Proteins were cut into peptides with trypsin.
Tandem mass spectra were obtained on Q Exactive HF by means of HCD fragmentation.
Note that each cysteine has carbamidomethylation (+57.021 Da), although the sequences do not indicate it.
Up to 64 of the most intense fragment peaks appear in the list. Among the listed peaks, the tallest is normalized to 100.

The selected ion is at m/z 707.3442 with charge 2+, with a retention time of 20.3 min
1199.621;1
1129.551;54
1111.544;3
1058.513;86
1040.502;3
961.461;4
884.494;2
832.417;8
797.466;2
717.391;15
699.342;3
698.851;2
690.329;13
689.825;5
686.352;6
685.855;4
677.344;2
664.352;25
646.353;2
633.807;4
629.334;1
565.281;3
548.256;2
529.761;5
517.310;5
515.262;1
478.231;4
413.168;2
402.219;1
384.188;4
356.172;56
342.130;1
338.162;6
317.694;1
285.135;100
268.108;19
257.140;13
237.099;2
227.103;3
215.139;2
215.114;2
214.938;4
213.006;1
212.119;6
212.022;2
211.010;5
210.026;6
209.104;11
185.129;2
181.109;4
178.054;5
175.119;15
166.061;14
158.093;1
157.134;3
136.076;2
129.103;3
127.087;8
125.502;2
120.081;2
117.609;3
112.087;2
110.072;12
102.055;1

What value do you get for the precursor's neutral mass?
Subtract 1.00728 from the m/z and multiply the result by 2: 1412.674 Da.

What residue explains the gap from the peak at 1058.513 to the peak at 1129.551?
The spacing comes out at 71.038. That corresponds to alanine (A), residue mass 71.037.

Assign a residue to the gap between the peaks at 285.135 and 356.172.
The distance between the peaks is 71.037, which fits the residue mass of alanine (A), 71.037.

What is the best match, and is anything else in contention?
FHAPEDAETQLR - 0.99

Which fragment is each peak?
102.055 (Imm-E), 110.072 (Imm-H), 112.087 (Imm-R-NH3), 120.081 (Imm-F), 158.093 (y1-NH3), 175.119 (y1), 181.109 (int. HA-CO), 209.104 (int. HA), 227.103 (int. PE), 257.140 (a2), 285.135 (b2), 338.162 (b3-H2O), 342.130 (int. PED), 356.172 (b3), 413.168 (int. APED), 517.310 (y4), 529.761 (y9 2+), 565.281 (y10 2+), 633.807 (y11 2+), 646.353 (y5), 717.391 (y6), 832.417 (y7), 961.461 (y8), 1040.502 (y9-H2O), 1058.513 (y9), 1111.544 (y10-H2O), 1129.551 (y10)

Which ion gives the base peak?
Peak m/z 285.135 -> b2: the first 2 residues (FH), charge 1+.